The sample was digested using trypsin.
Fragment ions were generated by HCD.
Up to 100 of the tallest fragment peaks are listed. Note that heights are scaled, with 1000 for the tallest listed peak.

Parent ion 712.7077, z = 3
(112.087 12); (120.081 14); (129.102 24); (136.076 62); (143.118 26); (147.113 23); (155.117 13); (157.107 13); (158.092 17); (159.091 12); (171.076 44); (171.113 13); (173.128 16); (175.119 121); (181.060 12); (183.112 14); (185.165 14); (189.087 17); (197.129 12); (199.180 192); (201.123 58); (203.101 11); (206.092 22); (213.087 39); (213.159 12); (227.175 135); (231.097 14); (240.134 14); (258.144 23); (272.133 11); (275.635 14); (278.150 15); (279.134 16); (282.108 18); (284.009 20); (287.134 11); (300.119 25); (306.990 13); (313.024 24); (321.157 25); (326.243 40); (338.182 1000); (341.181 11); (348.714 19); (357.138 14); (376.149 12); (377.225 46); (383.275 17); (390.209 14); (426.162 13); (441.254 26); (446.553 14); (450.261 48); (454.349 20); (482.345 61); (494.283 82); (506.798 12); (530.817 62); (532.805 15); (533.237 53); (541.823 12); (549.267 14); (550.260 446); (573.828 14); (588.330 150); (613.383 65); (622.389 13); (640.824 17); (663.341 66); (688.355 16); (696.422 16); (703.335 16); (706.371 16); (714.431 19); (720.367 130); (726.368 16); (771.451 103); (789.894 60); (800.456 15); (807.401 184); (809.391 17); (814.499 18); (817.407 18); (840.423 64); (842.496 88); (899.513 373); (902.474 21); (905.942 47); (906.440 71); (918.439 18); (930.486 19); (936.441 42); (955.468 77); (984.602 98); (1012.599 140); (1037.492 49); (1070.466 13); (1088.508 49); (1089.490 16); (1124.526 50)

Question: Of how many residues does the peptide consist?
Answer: Peptide length = 20 residues.

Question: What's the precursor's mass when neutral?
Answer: 2135.101 Da, obtained as 3 × (m/z − 1.00728).

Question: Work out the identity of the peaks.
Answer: 175.119 y(1) +R | 338.182 y(2) +Y | 550.260 y(4) +PD | 275.635 y(4)(2+) | 663.341 y(5) +I | 720.367 y(6) +G | 807.401 y(7) +S | 936.441 y(8) +E | 1037.492 y(9) +T | 1124.526 y(10) +S | 383.275 b(3) +RLL | 482.345 b(4) +V | 613.383 b(5) +M | 714.431 b(6) +T | 771.451 b(7) +G | 842.496 b(8) +A | 899.513 b(9) +G | 450.261 b(9)(2+) | 1012.599 b(10) +I | 506.798 b(10)(2+) | 157.107 y(1)-H2O | 158.092 y(1)-NH3 | 321.157 y(2)-NH3 | 533.237 y(4)-NH3 | 703.335 y(6)-NH3 | 918.439 y(8)-H2O | 696.422 b(6)-H2O | 348.714 b(6)-H2O(2+) | 377.225 b(7)-H2O(2+) | 441.254 b(9)-H2O(2+) | 454.349 a(4) | 814.499 a(8) | 984.602 a(10) | 143.118 int. GI-CO | 171.076 int. ST-H2O | 171.113 int. GI | 173.128 int. IS-CO | 183.112 int. IS-H2O | 185.165 int. LV-CO | 189.087 int. ST | 199.180 int. LL-CO | 201.123 int. IS | 203.101 int. TE-CO | 213.087 int. PD | 213.159 int. LV | 227.175 int. LL | 231.097 int. TE | 240.134 int. GIS-H2O | 258.144 int. GIS | 287.134 int. TGAG | 326.243 int. LLV | 376.149 int. PDY | 112.087 imm R-NH3 | 136.076 imm Y

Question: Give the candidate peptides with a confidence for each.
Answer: RLLVMTGAGISTESGIPDYR (0.99)

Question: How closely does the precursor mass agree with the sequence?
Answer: Theoretical m/z = 712.7088, thus error = -1.5 ppm.

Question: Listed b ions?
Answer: b3, b4, b5, b6, b7, b8, b9 and b10.